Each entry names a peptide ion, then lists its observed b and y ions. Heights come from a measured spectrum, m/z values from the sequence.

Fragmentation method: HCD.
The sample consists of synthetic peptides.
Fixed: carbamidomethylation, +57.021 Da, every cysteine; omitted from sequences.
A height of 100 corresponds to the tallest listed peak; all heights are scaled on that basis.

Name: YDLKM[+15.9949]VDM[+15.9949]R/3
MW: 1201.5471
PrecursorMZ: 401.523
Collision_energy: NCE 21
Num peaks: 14
175.119 1 y1
279.098 16 b2
322.154 19 y2
334.160 1 b5^2+
342.146 2 y5^2+
406.194 17 y6^2+
437.181 8 y3
441.207 2 b7^2+
462.736 63 y7^2+
520.249 100 y8^2+
536.250 6 y4
667.312 2 b5
683.285 10 y5
811.380 2 y6

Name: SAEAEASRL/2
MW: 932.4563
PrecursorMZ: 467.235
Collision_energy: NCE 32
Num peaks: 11
132.102 5 y1
159.076 66 b2
288.119 26 b3
288.203 6 y2
359.156 5 b4
375.235 24 y3
446.272 62 y4
575.315 66 y5
646.352 100 y6
775.394 70 y7
846.432 3 y8

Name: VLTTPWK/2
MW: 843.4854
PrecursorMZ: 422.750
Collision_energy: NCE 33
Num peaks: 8
147.113 26 y1
213.160 14 b2
314.207 1 b3
333.192 18 y2
430.245 100 y3
531.293 14 y4
632.340 43 y5
745.424 21 y6